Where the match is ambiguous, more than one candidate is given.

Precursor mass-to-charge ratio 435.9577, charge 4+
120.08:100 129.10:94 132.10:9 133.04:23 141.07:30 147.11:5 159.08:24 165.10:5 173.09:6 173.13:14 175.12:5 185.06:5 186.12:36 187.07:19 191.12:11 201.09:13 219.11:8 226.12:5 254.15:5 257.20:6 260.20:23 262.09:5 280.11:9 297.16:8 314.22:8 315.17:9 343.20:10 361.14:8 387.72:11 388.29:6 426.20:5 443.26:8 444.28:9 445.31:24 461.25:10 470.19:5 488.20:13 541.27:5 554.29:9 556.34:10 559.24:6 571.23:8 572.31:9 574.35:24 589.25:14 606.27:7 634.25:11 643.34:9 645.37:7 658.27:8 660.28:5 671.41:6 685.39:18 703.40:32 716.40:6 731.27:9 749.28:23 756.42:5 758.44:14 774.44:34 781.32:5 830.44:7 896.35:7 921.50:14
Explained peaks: 132.10 [y1] | 260.20 [y2] | 388.29 [y3] | 445.31 [y4] | 574.35 [y5] | 703.40 [y6] | 774.44 [y7] | 387.72 [y7^2+] | 921.50 [y8] | 461.25 [y8^2+] | 541.27 [y9^2+] | 187.07 [b2] | 559.24 [b5] | 660.28 [b6] | 556.34 [y5-18] | 685.39 [y6-18] | 343.20 [y6-18^2+] | 756.42 [y7-18] | 159.08 [a2] | 173.09 [internal-AE-28] | 186.12 [internal-GK] | 191.12 [internal-FA-28] | 201.09 [internal-AE] | 219.11 [internal-FA] | 257.20 [internal-KK] | 262.09 [internal-TC[+57.0215]] | 297.16 [internal-EGK-18] | 314.22 [internal-GKK] | 315.17 [internal-EGK] | 443.26 [internal-EGKK] | 488.20 [internal-DDKE] | 120.08 [Imm-F] | 133.04 [Imm-C(cam)]
Ranked matches:
#1 ADDKETC[+57.0215]FAEEGKKL: 0.99
Modified residues: carbamidomethylation on C7; Theoretical neutral mass: 1739.8036 Da; Explained intensity: 60%; From protein: Albumin (ALB, P02768); Residues: 585-599; Measured neutral mass: 1739.802 Da; Order not shown by the fragments: A1-D2, D3-E5

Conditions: This one is from Homo sapiens. Recorded for this sample: clinical group: histologically normal; time: fetal; material: gut; extract: basic reversed-phase peptide fractionation; method: basic reversed-phase fractionation, LTQ Orbitrap Elite; fraction: 08. Spectra were acquired by HCD fragmentation.